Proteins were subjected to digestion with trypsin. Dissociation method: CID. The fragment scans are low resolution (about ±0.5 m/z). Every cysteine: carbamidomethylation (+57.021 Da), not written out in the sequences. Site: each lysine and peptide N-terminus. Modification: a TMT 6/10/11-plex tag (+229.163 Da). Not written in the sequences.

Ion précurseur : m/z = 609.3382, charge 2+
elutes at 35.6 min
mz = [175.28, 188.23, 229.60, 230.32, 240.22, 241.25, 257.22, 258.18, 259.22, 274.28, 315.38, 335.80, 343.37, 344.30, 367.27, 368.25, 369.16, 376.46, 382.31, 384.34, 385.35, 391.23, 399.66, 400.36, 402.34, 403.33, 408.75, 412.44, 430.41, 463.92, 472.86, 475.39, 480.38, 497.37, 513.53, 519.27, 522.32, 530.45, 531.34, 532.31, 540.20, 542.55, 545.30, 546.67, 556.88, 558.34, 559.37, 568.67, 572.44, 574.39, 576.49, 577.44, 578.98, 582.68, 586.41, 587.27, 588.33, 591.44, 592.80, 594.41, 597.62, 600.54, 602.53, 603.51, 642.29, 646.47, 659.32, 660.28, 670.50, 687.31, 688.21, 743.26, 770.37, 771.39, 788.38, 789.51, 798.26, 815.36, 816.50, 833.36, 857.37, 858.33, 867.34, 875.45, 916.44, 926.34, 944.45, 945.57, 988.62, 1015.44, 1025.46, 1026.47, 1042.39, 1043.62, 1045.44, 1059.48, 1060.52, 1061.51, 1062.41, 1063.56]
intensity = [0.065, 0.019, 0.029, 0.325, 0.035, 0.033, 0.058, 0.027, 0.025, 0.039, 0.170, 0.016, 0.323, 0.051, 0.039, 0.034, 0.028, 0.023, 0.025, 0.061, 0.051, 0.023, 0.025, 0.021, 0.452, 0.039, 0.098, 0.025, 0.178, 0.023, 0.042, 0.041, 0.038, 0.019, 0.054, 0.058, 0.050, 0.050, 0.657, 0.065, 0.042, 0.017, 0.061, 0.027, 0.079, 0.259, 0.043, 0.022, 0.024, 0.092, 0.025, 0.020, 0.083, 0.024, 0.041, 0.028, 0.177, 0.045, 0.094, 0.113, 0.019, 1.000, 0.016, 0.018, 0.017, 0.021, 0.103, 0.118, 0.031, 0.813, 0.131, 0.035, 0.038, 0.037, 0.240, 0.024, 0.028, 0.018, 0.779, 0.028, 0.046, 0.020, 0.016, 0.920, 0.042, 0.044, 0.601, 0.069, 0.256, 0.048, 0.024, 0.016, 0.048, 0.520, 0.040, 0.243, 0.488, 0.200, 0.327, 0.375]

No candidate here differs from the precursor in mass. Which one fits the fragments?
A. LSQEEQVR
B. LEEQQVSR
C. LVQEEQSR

A fits best. b and y ions matched: 14 for A, 5 for B and 5 for C.

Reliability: confident
Fragment assignments: 175.28 -> y(1), 274.28 -> y(2), 531.34 -> y(4), 660.28 -> y(5), 788.38 -> y(6), 875.45 -> y(7), 343.37 -> b(1), 430.41 -> b(2), 558.34 -> b(3), 687.31 -> b(4), 816.50 -> b(5), 944.45 -> b(6), 1043.62 -> b(7), 384.34 -> y(3)-H2O, 770.37 -> y(6)-H2O, 857.37 -> y(7)-H2O, 412.44 -> b(2)-H2O, 670.50 -> b(4)-NH3, 315.38 -> a(1), 530.45 -> a(3), 402.34 -> y(3) or a(2), 600.54 -> p-H2O(2+), 532.31 -> y(4) isotope, 559.37 -> b(3) isotope, 688.21 -> b(4) isotope, 789.51 -> y(6) isotope, 858.33 -> y(7)-H2O isotope, 945.57 -> b(6) isotope